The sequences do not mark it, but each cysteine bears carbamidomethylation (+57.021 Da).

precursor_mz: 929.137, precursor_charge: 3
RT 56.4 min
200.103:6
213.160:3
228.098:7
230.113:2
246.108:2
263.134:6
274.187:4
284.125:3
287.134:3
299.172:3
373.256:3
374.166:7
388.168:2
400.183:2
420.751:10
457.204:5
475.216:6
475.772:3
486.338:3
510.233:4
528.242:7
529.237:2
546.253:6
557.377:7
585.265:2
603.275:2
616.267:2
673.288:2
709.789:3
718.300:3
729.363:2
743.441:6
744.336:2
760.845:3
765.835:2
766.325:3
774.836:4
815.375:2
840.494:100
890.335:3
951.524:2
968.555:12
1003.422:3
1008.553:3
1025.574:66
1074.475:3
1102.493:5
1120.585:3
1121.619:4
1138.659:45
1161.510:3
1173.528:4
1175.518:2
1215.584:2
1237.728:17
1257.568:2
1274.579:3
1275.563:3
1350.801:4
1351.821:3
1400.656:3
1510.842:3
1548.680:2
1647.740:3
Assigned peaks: 274.187 = y2, 373.256 = y3, 486.338 = y4, 557.377 = y5, 743.441 = y7, 840.494 = y8, 420.751 = y8^2+, 968.555 = y9, 1025.574 = y10, 1138.659 = y11, 1237.728 = y12, 1350.801 = y13, 1510.842 = y14, 1120.585 = y20^2+, 246.108 = b3, 374.166 = b4, 475.216 = b5, 546.253 = b6, 603.275 = b7, 1161.510 = b11, 1275.563 = b12, 718.300 = b13^2+, 1548.680 = b14, 774.836 = b14^2+, 1647.740 = b15, 951.524 = y9-NH3, 475.772 = y9-H2O^2+, 1008.553 = y10-NH3, 1121.619 = y11-NH3, 228.098 = b3-H2O, 457.204 = b5-H2O, 528.242 = b6-H2O, 585.265 = b7-H2O, 673.288 = b8-NH3, 709.789 = b13-NH3^2+, 765.835 = b14-H2O^2+, 766.325 = b14-NH3^2+, 815.375 = b15-H2O^2+, 200.103 = internal AQ, 213.160 = internal LV, 230.113 = internal QT, 284.125 = internal PGE, 287.134 = internal SAQ, 299.172 = internal LGQ, 388.168 = internal NCL
Sequences that fit: {"SSAQTAGSDNK(+114.04)NCLVLGQPGEALVVR": 0.99}
Mods: a diglycine remnant of ubiquitin on K11
Formula: C114H193N37O42S
Share of listed intensity explained: 87%
Bond coverage: 18 of 25
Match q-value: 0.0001
Observed mass: 2784.389 Da

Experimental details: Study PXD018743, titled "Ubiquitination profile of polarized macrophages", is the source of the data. The sample is from Mus musculus. The sample: material: macrophages; treatment: lipopolysaccharide; extract: K-ε-GG ubiquitin remnant peptide enrichment. The enzyme used for digestion was trypsin. Fragmentation: HCD; instrument: Q Exactive.